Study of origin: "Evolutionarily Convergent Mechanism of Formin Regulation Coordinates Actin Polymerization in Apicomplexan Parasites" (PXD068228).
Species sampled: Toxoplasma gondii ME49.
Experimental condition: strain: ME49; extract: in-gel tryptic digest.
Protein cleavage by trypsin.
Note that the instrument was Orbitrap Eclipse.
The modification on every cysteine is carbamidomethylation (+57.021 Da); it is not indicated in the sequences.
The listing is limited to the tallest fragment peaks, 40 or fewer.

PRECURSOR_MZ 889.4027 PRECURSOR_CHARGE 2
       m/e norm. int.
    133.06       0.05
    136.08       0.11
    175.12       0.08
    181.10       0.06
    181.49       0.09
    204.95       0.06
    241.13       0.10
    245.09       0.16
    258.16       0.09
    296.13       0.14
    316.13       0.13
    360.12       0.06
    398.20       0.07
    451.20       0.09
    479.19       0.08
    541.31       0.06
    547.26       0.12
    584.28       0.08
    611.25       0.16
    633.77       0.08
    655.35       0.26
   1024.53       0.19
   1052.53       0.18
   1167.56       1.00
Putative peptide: TRPSVNPNWDPM[Oxidation]AYN - almost certain
Matched intensity: 82%; Cleavages seen: 7 of 14; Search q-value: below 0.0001; Protein: Myosin H (TGME49_243250, A0A125YQD4); Protein positions: 1499-1513; Protein's organism: Toxoplasma gondii; Order not fixed by the main ion series: T1-R2, P3-V5, P7-W9, P11-A13
Peak annotations: b10 1167.56, b6 655.35, a9 1024.53, b9 1052.53, y5 611.25, internal-PM[Oxidation] 245.09, y2 296.13, internal-PM[Oxidation]A 316.13, Y immonium 136.08, b2-NH3 241.13, b2 258.16, b10++ 584.28, internal-PM[Oxidation]AY 479.19, internal-DPM[Oxidation] 360.12, b5 541.31, y1 133.06